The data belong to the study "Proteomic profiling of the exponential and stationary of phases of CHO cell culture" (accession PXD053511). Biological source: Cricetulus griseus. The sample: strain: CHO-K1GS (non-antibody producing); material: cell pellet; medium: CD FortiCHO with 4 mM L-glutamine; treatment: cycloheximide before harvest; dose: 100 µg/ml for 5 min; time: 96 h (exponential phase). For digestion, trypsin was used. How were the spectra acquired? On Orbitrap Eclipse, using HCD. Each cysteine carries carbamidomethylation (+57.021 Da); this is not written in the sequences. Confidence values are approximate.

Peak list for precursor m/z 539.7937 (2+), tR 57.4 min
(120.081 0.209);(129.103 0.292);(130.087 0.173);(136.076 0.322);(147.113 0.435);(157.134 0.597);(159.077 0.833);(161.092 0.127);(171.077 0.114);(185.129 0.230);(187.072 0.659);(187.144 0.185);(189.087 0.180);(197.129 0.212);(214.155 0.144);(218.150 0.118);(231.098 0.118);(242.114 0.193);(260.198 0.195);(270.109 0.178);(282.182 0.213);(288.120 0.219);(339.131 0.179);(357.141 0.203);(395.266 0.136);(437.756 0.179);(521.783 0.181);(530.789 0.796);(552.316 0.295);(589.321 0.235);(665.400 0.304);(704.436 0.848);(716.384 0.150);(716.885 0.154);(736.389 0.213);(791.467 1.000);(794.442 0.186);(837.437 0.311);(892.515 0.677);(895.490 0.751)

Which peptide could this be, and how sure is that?
DATSYPALIK, 99%

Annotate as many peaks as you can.
y1 (147.113), y2 (260.198), y6 (704.436), y7 (791.467), y8 (892.515), b2 (187.072), b3 (288.120), y1-H2O (129.103), y1-NH3 (130.087), y8-H2O(2+) (437.756), b3-H2O (270.109), b4-H2O (357.141), a2 (159.077), precursor-H2O(2+) (530.789), internal-AL-CO (157.134), internal-TS-CO (161.092), internal-TS-H2O (171.077), internal-AL (185.129), internal-TS (189.087), internal-PAL (282.182), internal-PALI (395.266), immonium Y (136.076)